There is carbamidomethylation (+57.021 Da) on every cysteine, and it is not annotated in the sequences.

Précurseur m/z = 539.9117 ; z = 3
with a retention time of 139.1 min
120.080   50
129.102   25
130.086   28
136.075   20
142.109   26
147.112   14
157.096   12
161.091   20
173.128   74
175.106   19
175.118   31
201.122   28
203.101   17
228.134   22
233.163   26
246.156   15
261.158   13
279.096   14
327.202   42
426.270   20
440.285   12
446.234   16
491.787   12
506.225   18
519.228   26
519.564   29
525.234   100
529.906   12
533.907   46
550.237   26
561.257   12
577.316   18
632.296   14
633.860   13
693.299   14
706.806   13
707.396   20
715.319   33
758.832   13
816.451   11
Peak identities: 533.91 (precursor-H2O^3), 715.32 (y12^2), 175.12 (y1), 550.24 (y4), 161.09 (a2), 506.23 (y13^3), 758.83 (y13^2), 706.81 (y12-NH3^2)
What it could be:
1. TSSLVISNLDNTCR + a calcium ion in place of two protons (+37.947 Da) (site open) [30%]
Observed mass: 1616.713 Da

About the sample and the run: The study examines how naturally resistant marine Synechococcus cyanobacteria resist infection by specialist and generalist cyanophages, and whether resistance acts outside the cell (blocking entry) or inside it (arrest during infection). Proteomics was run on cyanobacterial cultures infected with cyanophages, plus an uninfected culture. Conditions of this sample: organism: Synechococcus; treatment: cyanophage infection. Digestion: trypsin. Which instrument and fragmentation? Q Exactive and HCD.